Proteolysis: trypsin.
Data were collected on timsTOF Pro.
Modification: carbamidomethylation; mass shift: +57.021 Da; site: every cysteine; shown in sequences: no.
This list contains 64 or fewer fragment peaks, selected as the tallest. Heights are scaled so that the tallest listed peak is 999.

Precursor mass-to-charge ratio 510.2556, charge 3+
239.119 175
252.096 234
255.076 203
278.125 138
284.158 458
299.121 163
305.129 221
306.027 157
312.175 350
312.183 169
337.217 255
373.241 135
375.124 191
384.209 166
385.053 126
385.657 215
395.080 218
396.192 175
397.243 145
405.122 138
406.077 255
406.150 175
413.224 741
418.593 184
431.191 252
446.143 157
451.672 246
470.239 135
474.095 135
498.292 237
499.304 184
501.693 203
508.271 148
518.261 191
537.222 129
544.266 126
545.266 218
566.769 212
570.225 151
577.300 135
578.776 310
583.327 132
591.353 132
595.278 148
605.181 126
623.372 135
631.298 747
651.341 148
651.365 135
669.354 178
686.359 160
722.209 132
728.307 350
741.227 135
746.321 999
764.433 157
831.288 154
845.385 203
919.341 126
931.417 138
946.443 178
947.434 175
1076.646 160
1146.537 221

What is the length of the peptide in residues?
13 residues long.

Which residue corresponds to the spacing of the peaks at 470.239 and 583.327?
The spacing comes out at 113.088. That corresponds to leucine or isoleucine (L/I), residue mass 113.084.

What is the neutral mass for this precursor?
Neutral mass: 1527.745 Da; formula: (m/z − 1.00728) × 3.

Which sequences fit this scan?
WPVSLTVDSMTHR [very strong, 99%]

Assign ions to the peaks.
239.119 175 ?
252.096 234 ?
255.076 203 ?
278.125 138 ?
284.158 458 PVS internal
299.121 163 ?
305.129 221 ?
306.027 157 ?
312.175 350 y2
312.183 169 ?
337.217 255 ?
373.241 135 ?
375.124 191 ?
384.209 166 ?
385.053 126 ?
385.657 215 ?
395.080 218 ?
396.192 175 y3-NH3
397.243 145 PVSL internal
405.122 138 ?
406.077 255 ?
406.150 175 ?
413.224 741 y3
418.593 184 ?
431.191 252 ?
446.143 157 ?
451.672 246 ?
470.239 135 b4
474.095 135 ?
498.292 237 PVSLT internal
499.304 184 ?
501.693 203 ?
508.271 148 ?
518.261 191 ?
537.222 129 ?
544.266 126 y4
545.266 218 ?
566.769 212 ?
570.225 151 ?
577.300 135 ?
578.776 310 ?
583.327 132 b5
591.353 132 ?
595.278 148 ?
605.181 126 ?
623.372 135 ?
631.298 747 y5
651.341 148 ?
651.365 135 ?
669.354 178 ?
686.359 160 ?
722.209 132 ?
728.307 350 y6-H2O
741.227 135 ?
746.321 999 y6
764.433 157 ?
831.288 154 ?
845.385 203 y7
919.341 126 ?
931.417 138 ?
946.443 178 y8
947.434 175 ?
1076.646 160 ?
1146.537 221 y10

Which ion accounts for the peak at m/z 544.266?
m/z 544.266 = y4; the last 4 residues (MTHR), charge 1+.

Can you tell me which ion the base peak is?
The ion at m/z 746.321 is y6, corresponding to the last 6 residues (DSMTHR), charge 1+.

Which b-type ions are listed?
b4 and b5.